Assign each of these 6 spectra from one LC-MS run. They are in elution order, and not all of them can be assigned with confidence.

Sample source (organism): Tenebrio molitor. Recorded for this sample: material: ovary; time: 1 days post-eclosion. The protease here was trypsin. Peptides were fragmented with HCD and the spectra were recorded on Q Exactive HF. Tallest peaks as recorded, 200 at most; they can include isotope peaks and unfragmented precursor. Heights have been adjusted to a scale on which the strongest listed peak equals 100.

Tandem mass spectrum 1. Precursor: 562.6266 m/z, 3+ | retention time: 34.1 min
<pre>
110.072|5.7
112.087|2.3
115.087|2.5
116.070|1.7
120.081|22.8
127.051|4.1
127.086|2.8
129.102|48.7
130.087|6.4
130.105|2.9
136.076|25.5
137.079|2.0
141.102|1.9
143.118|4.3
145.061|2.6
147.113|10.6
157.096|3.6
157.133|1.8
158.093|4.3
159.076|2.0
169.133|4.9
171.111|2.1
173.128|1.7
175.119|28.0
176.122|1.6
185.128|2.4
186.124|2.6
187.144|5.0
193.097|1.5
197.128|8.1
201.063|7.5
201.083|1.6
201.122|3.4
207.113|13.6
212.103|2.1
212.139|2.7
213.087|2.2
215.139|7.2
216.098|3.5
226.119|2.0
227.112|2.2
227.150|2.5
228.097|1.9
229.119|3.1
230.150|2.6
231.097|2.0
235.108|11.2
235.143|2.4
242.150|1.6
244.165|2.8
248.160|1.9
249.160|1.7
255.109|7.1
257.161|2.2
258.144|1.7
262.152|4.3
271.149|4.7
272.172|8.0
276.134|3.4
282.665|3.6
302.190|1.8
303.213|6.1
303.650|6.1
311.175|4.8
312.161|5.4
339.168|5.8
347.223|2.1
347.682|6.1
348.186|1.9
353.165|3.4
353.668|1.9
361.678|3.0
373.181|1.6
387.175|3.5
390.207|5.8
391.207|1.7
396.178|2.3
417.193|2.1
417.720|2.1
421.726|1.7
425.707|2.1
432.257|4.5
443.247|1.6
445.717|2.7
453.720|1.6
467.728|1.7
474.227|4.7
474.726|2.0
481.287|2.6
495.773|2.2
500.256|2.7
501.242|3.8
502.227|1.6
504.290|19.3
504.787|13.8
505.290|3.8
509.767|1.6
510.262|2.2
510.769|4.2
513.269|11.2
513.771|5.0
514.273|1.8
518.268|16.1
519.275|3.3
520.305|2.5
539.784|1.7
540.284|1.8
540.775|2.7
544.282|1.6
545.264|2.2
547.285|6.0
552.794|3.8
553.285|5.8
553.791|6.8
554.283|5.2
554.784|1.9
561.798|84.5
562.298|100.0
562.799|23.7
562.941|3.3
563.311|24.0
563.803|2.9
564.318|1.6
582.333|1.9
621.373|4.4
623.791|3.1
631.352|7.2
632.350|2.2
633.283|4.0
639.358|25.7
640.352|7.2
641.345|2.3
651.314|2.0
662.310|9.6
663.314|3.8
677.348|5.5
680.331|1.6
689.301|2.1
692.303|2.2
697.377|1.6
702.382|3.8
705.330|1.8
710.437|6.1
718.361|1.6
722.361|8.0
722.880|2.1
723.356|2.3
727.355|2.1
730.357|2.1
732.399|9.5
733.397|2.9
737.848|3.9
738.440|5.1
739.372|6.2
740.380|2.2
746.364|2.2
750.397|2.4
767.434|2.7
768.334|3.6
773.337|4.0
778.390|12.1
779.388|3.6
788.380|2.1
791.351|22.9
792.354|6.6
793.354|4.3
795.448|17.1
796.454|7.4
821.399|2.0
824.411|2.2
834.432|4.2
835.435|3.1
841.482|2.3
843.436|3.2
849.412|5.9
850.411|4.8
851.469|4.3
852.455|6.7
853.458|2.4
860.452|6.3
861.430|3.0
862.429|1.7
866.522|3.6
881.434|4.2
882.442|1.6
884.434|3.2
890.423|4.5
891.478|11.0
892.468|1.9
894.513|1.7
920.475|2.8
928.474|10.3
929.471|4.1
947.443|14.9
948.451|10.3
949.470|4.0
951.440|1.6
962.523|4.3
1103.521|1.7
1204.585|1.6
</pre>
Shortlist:
#1 RNPLTGVGVEDDEKR at M+1 (confidence 99%)
Modified residues: none; Theoretical neutral mass: 1683.8540 Da
Fragment matches: 175.12 (y1), 639.36 (b6), 791.35 (y6), 795.45 (b8), 947.44 (y8), 948.45 (y8 isotope), 662.31 (y5), 796.45 (b8 isotope), 792.35 (y6 isotope), 303.21 (y2), 547.29 (y4), 738.44 (b7), 311.18 (b6-H2O++), 271.15 (b2), 474.23 (y8++), 890.42 (y7), 432.26 (y3), 158.09 (y1-NH3), 793.35 (y6 2nd isotope), 773.34 (y6-H2O), 663.31 (y5 isotope), 866.52 (a9), 282.67 (b5-H2O++), 387.18 (y6-H2O++), 445.72 (y7++), 481.29 (b4), 112.09 (imm. R-NH3), 396.18 (y6++), 510.26 (y14+++), 474.73 (y8++ isotope), 582.33 (b5), 1103.52 (y10), 894.51 (b9), 258.14 (internal TGV), 1204.59 (y11), 176.12 (y1 isotope)

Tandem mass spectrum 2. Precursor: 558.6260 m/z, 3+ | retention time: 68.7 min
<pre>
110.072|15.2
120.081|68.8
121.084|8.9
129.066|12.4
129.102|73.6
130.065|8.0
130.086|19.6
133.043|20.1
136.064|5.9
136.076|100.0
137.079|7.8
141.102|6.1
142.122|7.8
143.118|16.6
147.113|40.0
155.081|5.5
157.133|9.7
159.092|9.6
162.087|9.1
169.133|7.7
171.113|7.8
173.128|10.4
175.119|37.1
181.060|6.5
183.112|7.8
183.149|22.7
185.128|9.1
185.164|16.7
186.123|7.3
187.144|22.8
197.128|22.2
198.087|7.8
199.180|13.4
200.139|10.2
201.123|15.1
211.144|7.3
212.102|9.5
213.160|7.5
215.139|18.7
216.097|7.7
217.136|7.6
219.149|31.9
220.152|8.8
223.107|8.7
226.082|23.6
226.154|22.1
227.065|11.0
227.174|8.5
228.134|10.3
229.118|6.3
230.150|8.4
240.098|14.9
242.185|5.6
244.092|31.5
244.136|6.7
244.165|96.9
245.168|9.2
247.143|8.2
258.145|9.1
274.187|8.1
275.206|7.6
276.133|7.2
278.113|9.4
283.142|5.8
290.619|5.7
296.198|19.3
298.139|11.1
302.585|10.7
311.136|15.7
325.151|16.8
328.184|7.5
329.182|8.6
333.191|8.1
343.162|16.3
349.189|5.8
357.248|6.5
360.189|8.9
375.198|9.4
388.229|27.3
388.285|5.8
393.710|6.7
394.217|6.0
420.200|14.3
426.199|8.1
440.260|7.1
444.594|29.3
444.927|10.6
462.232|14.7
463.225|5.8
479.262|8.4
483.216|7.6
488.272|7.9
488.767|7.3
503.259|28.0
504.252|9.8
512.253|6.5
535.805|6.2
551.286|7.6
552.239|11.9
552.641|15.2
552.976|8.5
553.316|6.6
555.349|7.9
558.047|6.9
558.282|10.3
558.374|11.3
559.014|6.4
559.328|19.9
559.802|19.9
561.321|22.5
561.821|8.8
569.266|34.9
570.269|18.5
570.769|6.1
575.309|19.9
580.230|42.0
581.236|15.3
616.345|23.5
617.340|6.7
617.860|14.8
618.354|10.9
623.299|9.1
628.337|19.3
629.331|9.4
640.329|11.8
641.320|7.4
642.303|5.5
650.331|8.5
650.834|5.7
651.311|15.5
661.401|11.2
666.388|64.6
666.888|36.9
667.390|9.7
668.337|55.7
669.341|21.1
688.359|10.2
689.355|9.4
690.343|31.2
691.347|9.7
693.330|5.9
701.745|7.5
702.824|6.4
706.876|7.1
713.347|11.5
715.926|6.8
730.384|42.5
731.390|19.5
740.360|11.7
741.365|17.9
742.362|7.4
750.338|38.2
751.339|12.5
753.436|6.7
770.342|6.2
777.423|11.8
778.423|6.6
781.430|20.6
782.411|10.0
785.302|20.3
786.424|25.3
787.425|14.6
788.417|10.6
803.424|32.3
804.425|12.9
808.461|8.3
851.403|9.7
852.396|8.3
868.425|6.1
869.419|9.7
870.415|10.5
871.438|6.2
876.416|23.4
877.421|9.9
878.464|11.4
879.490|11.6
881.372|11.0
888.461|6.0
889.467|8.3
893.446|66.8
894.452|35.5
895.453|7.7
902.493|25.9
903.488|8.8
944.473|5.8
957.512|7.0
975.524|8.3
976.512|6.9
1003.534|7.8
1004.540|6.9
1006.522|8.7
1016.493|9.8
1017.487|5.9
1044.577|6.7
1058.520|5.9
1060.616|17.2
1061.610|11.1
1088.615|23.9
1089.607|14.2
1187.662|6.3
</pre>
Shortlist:
#1 KGPD(cam)NVIYNLDNVR (confidence 60%)
#2 (cam)-KGPDNVIYNLDNVR (confidence 10%)
Fragment matches, assuming the first: 136.08 (imm. Y), 893.45 (y7), 668.34 (b6), 730.38 (y6), 175.12 (y1), 894.45 (y7 isotope), 569.27 (b5), 503.26 (y4), 388.23 (y3), 616.35 (y5), 876.42 (y7-NH3), 669.34 (b6 isotope), 781.43 (b7), 731.39 (y6 isotope), 570.27 (b5 isotope), 741.37 (b13-H2O++), 343.16 (internal NLD), 651.31 (b6-NH3), 552.24 (b5-NH3), 713.35 (y6-NH3), 877.42 (y7-NH3 isotope), 1006.52 (y8), 650.33 (b6-H2O), 274.19 (y2), 137.08 (imm. Y isotope), 895.45 (y7 2nd isotope), 483.22 (internal PD(cam)NV), 186.12 (b2), 276.13 (b5-H2O++), 1058.52 (b9), 944.47 (b8)

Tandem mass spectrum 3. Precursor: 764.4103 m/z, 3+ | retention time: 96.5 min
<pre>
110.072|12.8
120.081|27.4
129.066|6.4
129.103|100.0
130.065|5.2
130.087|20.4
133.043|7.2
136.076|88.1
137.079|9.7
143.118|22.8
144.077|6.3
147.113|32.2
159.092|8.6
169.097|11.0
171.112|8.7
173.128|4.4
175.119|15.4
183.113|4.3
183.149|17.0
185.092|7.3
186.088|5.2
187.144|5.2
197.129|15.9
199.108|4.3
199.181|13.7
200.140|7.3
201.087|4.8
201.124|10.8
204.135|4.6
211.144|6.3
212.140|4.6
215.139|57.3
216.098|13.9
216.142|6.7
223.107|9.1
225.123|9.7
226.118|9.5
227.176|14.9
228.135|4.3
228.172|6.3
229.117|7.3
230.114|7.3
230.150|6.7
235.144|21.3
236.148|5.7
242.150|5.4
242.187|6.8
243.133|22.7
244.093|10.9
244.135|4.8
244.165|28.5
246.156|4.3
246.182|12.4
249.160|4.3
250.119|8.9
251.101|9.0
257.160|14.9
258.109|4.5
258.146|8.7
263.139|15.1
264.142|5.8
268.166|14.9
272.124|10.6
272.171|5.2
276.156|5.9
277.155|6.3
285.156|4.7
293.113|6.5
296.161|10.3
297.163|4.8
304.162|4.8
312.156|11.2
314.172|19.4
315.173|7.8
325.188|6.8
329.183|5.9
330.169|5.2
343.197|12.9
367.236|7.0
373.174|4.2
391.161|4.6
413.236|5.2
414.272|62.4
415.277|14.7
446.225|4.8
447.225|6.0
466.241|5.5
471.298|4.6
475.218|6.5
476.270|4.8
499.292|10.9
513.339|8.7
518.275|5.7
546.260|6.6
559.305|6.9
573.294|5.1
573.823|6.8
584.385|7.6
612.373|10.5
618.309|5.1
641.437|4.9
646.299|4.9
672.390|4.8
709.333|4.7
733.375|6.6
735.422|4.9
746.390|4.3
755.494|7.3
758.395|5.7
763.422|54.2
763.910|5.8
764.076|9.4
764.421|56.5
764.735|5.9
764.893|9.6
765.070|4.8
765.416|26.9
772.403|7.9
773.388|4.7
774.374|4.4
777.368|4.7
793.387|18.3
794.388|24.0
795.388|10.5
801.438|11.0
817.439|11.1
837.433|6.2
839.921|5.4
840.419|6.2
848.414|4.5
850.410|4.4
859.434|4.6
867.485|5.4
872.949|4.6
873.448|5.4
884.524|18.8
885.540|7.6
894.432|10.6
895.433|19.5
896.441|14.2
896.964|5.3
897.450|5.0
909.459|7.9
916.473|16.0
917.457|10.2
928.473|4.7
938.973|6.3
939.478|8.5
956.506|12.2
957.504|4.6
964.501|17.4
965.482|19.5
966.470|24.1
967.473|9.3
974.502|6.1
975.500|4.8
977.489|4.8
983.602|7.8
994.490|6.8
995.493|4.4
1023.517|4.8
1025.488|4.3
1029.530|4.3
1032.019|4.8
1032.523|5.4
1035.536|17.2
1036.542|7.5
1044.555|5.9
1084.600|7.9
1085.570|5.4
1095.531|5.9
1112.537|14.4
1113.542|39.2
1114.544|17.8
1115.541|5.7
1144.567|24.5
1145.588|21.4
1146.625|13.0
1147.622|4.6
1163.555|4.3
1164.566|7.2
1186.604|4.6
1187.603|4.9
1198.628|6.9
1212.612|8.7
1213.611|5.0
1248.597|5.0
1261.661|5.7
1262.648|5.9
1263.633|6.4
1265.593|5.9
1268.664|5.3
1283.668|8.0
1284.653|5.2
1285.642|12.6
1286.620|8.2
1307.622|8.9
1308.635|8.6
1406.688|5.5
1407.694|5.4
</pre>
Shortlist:
#1 KVDGVLC(cam)SGLDYVENKVPAVK at M+1 (confidence 99%)
Modified residues: carbamidomethylation on C7; Theoretical neutral mass: 2289.2039 Da
Fragment matches: 129.10 (y1-H2O), 136.08 (imm. Y), 414.27 (y4), 147.11 (y1), 1144.57 (b11), 130.09 (y1-NH3), 884.52 (y8), 916.47 (b9), 268.17 (internal VPA), 415.28 (y4 isotope), 343.20 (b3), 246.18 (y2), 499.29 (b5), 272.12 (internal VDG), 612.37 (b6), 137.08 (imm. Y isotope), 764.08 (precursor+++), 1307.62 (b12), 513.34 (y5), 258.15 (internal SGL), 1308.64 (b12 isotope), 939.48 (b17++ isotope), 772.40 (b7), 983.60 (y9), 133.04 (imm. C(cam)), 367.24 (internal VPAV), 573.82 (y10++), 325.19 (b3-H2O), 211.14 (b2-NH3), 228.17 (b2), 938.97 (b17++), 840.42 (y15++ isotope), 974.50 (y18++), 1261.66 (y11), 758.40 (precursor-NH3+++), 1406.69 (b13), 1407.69 (b13 isotope), 839.92 (y15++), 867.49 (y8-NH3), 1032.52 (y19++ isotope), 641.44 (y6), 1032.02 (y19++), 1023.52 (y19-NH3++), 859.43 (b8), 1029.53 (b10), 373.17 (internal SGLD)

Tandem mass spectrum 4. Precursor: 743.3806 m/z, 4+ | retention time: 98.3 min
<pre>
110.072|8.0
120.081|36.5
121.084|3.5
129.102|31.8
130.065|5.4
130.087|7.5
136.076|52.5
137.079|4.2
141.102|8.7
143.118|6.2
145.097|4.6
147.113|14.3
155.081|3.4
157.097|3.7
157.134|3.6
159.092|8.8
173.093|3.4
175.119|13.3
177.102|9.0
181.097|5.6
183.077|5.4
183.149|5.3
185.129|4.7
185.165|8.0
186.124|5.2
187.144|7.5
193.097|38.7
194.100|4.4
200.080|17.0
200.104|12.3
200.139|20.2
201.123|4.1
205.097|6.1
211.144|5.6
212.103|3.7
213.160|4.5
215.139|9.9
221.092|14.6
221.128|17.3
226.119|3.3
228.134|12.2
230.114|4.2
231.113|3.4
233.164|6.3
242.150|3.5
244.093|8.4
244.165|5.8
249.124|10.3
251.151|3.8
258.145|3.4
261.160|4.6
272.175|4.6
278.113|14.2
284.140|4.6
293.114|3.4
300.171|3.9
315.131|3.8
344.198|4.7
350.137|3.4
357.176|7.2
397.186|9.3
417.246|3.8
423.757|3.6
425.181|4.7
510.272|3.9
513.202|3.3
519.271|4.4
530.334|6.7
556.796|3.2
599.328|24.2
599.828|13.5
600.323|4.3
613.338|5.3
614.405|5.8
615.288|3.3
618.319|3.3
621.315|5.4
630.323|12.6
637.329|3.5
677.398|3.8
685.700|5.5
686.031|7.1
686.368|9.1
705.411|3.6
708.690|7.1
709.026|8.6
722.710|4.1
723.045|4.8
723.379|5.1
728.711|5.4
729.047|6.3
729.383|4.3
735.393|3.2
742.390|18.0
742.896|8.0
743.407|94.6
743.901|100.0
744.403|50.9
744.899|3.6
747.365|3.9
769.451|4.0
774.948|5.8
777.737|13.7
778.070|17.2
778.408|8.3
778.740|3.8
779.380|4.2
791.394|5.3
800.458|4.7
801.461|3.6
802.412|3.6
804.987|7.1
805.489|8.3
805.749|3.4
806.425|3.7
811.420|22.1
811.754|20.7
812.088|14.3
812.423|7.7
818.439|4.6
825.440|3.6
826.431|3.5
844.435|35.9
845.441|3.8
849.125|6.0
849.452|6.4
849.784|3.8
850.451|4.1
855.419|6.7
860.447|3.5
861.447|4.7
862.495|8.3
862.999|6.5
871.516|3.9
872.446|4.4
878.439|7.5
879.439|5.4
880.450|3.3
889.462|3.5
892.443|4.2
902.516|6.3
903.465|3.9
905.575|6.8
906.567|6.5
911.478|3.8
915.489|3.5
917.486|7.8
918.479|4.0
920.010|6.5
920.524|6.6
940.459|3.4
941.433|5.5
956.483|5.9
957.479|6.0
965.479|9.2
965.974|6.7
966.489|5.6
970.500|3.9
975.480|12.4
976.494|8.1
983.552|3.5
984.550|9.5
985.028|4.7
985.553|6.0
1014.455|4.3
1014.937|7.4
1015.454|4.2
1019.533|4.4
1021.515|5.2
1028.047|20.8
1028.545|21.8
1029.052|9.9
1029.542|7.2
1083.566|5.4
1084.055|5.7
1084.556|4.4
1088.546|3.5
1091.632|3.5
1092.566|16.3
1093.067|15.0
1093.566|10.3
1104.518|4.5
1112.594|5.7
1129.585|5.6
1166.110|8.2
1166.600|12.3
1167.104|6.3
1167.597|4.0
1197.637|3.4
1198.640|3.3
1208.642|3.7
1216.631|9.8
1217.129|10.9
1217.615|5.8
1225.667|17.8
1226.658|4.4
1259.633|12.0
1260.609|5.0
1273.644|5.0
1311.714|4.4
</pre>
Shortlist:
#1 GYGFITFESEDDAKRPLKDADNIVLR at M+1 (confidence 99%)
Modified residues: none; Theoretical neutral mass: 2968.4931 Da
Fragment matches: 136.08 (imm. Y), 193.10 (a2), 120.08 (imm. F), 811.42 (y21+++), 1028.55 (y18++ isotope), 1028.05 (y18++), 811.75 (y21+++ isotope), 778.07 (y20+++ isotope), 1092.57 (y19++), 1093.07 (y19++ isotope), 221.09 (b2), 812.09 (y21+++ 2nd isotope), 278.11 (b3), 777.74 (y20+++), 175.12 (y1), 1217.13 (y21++ isotope), 1093.57 (y19++ 2nd isotope), 1029.05 (y18++ 2nd isotope), 1216.63 (y21++), 397.19 (a4), 686.37 (y18+++ 2nd isotope), 778.41 (y20+++ 2nd isotope), 805.49 (y14++ isotope), 862.50 (y15++), 1166.11 (y20++), 812.42 (y21+++ 3rd isotope), 804.99 (y14++), 686.03 (y18+++ isotope), 920.01 (y16++), 863.00 (y15++ isotope), 729.05 (y19+++ isotope), 614.41 (y5), 685.70 (y18+++), 1083.57 (y19-H2O++), 728.71 (y19+++), 425.18 (b4), 800.46 (y7), 1019.53 (y18-NH3++), 194.10 (a2 isotope), 729.38 (y19+++ 2nd isotope), 137.08 (imm. Y isotope), 778.74 (y20+++ 3rd isotope), 705.41 (y12++), 801.46 (y7 isotope), 121.08 (imm. F isotope), 915.49 (y8)

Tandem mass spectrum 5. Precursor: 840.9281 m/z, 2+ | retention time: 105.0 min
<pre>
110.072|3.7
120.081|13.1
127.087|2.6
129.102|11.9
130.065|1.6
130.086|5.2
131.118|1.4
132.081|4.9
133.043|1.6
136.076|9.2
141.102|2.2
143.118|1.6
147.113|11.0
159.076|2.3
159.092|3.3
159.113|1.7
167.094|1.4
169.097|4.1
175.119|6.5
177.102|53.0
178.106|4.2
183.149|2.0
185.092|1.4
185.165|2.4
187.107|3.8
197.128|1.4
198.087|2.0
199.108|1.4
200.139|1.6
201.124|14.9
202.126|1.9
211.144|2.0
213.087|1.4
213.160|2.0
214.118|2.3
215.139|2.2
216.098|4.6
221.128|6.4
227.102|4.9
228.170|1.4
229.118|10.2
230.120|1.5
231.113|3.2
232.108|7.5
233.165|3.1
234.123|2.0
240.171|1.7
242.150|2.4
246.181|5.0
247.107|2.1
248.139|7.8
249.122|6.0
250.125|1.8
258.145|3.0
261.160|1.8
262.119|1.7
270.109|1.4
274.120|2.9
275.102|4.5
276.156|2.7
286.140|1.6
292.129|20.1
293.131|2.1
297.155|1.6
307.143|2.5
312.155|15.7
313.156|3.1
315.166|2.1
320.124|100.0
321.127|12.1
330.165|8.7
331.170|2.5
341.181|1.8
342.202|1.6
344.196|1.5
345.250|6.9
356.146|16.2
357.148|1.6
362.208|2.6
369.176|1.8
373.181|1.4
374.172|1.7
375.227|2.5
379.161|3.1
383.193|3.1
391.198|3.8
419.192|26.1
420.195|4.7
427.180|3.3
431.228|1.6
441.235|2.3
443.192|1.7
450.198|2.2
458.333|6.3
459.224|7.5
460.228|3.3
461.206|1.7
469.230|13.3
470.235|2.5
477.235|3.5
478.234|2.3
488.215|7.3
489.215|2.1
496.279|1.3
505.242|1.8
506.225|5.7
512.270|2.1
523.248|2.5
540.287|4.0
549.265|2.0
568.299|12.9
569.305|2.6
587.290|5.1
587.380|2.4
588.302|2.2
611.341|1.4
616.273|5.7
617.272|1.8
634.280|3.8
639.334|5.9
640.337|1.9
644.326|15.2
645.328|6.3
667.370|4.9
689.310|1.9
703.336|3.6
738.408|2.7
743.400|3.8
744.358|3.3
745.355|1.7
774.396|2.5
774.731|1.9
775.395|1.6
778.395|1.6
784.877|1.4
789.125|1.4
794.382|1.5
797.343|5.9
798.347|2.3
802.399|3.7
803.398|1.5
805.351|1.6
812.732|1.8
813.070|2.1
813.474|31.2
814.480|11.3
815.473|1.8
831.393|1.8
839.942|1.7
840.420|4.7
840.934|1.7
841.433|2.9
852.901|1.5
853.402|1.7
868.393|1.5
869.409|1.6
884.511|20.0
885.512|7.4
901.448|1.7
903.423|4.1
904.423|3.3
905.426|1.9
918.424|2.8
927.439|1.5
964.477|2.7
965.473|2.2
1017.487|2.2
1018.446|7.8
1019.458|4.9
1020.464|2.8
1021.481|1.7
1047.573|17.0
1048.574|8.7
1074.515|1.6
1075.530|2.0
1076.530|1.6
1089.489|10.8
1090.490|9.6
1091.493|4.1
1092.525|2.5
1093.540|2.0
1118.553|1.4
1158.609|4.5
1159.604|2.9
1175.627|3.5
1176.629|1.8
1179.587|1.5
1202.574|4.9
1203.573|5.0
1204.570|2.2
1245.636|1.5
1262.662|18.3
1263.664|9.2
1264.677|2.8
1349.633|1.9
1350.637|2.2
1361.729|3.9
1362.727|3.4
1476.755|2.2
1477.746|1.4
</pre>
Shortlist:
#1 (cam)-FDVSQYAPEEIVVK (confidence 85%)
Modified residues: carbamidomethylation on the N-terminus; Theoretical neutral mass: 1679.8407 Da
Fragment matches: 320.12 (b2), 177.10 (a1), 813.47 (y7), 419.19 (b3), 292.13 (a2), 884.51 (y8), 1262.66 (y11), 1047.57 (y9), 356.15 (internal PEE), 469.23 (internal PEEI), 120.08 (imm. F), 568.30 (internal PEEIV), 321.13 (b2 isotope), 129.10 (y1-H2O), 814.48 (y7 isotope), 147.11 (y1), 1263.66 (y11 isotope), 136.08 (imm. Y), 1048.57 (y9 isotope), 885.51 (y8 isotope), 488.22 (b4-H2O), 345.25 (y3), 458.33 (y4), 797.34 (b6), 616.27 (b5-H2O), 506.23 (b4), 130.09 (y1-NH3), 246.18 (y2), 227.10 (internal PE), 667.37 (internal PEEIVV), 420.20 (b3 isotope), 216.10 (internal SQ), 1158.61 (y10-NH3), 178.11 (a1 isotope), 169.10 (internal AP), 1361.73 (y12), 634.28 (b5), 391.20 (a3), 187.11 (internal VS), 1175.63 (y10), 1362.73 (y12 isotope), 427.18 (internal APEE), 379.16 (internal SQY), 1159.60 (y10-NH3 isotope), 1264.68 (y11 2nd isotope), 569.31 (internal PEEIV isotope), 470.24 (internal PEEI isotope), 185.17 (internal IV-CO), 587.38 (y5), 798.35 (b6 isotope), 141.10 (internal AP-CO), 1476.76 (y13), 450.20 (internal SQYA), 293.13 (a2 isotope), 315.17 (internal VSQ), 489.22 (b4-H2O isotope), 198.09 (internal SQ-H2O), 213.16 (internal IV), 1176.63 (y10 isotope), 617.27 (b5-H2O isotope), 159.11 (internal VS-CO), 461.21 (internal YAPE), 297.16 (internal VSQ-H2O), 357.15 (internal PEE isotope), 342.20 (internal EIV), 868.39 (b7), 1245.64 (y11-NH3), 228.17 (y2-H2O), 199.11 (internal PE-CO), 1477.75 (y13 isotope)

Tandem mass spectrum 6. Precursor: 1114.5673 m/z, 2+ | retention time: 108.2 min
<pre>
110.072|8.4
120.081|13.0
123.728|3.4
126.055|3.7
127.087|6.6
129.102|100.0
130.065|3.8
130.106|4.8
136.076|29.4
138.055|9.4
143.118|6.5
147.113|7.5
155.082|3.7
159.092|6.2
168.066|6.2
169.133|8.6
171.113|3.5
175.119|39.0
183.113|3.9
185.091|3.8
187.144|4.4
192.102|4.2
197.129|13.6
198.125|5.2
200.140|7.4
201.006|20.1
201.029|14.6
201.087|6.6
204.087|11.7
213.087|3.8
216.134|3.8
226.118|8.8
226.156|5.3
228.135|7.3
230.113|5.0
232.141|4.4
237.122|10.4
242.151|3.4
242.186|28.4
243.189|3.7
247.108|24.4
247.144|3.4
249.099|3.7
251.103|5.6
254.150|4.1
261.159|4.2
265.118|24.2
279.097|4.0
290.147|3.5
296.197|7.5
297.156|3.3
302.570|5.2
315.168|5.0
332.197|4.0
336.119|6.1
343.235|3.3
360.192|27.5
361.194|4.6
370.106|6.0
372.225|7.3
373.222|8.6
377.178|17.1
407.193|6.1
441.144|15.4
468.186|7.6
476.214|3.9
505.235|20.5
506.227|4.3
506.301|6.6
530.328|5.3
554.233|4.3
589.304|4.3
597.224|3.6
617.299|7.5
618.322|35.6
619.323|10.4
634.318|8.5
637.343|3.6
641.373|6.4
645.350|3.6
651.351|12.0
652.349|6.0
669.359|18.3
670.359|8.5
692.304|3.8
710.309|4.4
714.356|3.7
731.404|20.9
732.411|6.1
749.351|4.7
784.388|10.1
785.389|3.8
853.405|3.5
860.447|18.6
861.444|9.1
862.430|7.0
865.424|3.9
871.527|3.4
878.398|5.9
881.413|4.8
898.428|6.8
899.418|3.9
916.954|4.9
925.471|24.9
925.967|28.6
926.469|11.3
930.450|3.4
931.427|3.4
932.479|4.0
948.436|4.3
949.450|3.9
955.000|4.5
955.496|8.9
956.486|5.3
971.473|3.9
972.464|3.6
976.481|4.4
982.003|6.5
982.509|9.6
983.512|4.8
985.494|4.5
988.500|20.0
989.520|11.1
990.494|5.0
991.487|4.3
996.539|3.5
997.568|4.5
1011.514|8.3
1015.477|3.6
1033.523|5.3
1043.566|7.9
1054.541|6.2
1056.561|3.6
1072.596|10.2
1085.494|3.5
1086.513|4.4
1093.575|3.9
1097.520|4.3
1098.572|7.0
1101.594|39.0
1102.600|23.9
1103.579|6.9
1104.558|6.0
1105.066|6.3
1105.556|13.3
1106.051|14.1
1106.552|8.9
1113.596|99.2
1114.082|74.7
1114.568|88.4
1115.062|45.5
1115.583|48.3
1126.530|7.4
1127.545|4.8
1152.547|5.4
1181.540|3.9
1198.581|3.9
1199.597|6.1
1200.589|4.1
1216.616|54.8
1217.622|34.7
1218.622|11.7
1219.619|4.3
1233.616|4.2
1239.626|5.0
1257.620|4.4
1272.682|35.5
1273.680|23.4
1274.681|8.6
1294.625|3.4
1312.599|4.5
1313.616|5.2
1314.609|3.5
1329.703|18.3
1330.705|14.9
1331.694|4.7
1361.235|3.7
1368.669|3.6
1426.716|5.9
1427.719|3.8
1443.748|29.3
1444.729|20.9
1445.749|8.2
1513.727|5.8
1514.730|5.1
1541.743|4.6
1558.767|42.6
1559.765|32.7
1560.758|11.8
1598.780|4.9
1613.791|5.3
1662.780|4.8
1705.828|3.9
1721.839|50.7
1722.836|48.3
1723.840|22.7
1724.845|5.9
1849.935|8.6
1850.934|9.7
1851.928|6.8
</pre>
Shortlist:
#1 YTIKYDNIDLQEILQSDR at M+1 (confidence 99%)
Modified residues: none; Theoretical neutral mass: 2226.1168 Da
Fragment matches: 1216.62 (y10), 1721.84 (y14), 1722.84 (y14 isotope), 1558.77 (y13), 1101.59 (y9), 175.12 (y1), 618.32 (y5), 1217.62 (y10 isotope), 1559.77 (y13 isotope), 136.08 (imm. Y), 1443.75 (y12), 925.97 (y15++ isotope), 242.19 (internal IK), 360.19 (b3-H2O), 925.47 (y15++), 247.11 (b2-H2O), 265.12 (b2), 1102.60 (y9 isotope), 1723.84 (y14 2nd isotope), 731.40 (y6), 505.24 (y4), 988.50 (y8), 860.45 (y7), 669.36 (b5), 1329.70 (y11), 377.18 (y3), 1330.71 (y11 isotope), 1106.05 (precursor-NH3++ isotope), 1105.56 (precursor-NH3++), 651.35 (b5-H2O), 1560.76 (y13 2nd isotope), 1218.62 (y10 2nd isotope), 926.47 (y15++ 2nd isotope), 619.32 (y5 isotope), 237.12 (a2), 784.39 (b6), 1850.93 (y15 isotope), 982.51 (y16++ isotope), 861.44 (y7 isotope), 1106.55 (precursor-NH3++ 2nd isotope), 1849.94 (y15), 670.36 (b5 isotope), 1011.51 (b8), 200.14 (internal NI-CO), 1126.53 (b9), 228.14 (internal NI), 1851.93 (y15 2nd isotope), 898.43 (b7), 506.30 (b4), 982.00 (y16++), 1199.60 (y10-NH3), 732.41 (y6 isotope), 407.19 (internal KYD), 652.35 (b5-H2O isotope), 1426.72 (y12-NH3), 1724.85 (y14 3rd isotope), 251.10 (internal YD-CO), 1239.63 (b10), 916.95 (y15-NH3++), 881.41 (b7-NH3), 1541.74 (y13-NH3), 361.19 (b3-H2O isotope), 506.23 (internal YDNI), 1219.62 (y10 3rd isotope), 279.10 (internal YD), 971.47 (y8-NH3), 1427.72 (y12-NH3 isotope), 785.39 (b6 isotope), 243.19 (internal IK isotope), 290.15 (y2), 242.15 (internal LQ), 343.24 (internal TIK)